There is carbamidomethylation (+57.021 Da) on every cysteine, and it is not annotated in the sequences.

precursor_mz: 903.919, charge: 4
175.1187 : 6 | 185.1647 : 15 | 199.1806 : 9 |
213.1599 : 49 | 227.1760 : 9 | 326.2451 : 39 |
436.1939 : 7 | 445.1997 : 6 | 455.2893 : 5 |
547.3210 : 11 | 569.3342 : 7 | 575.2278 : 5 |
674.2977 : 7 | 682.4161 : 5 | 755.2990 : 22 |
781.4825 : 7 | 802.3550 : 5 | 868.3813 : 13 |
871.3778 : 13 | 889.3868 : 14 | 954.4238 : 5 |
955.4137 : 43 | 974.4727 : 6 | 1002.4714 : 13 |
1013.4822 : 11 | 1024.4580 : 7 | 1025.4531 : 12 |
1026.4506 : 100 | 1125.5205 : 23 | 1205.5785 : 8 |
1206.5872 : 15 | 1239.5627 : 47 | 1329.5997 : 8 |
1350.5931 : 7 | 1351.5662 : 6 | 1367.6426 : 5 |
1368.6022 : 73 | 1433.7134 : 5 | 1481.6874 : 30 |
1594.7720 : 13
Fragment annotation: b7-H2O++ (436.19) | b7++ (445.20) | b4 (575.23) | b5 (674.30) | b6 (802.36) | b7-H2O (871.38) | b7 (889.39) | a8 (974.47) | b8 (1002.47) | y8 (1013.48) | y11 (1329.60)
Call: CREEVQSILGDGTSVTWDHLGQMPYTTMCIK, toss-up, 60%

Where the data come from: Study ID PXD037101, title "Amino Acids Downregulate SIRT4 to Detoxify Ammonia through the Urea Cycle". The sample was obtained from Mus musculus. Conditions of this sample: material: liver; extract: carbamyl-lysine peptide immunoenrichment. Digestion: trypsin. How were the spectra acquired? On Orbitrap Fusion Lumos, using HCD.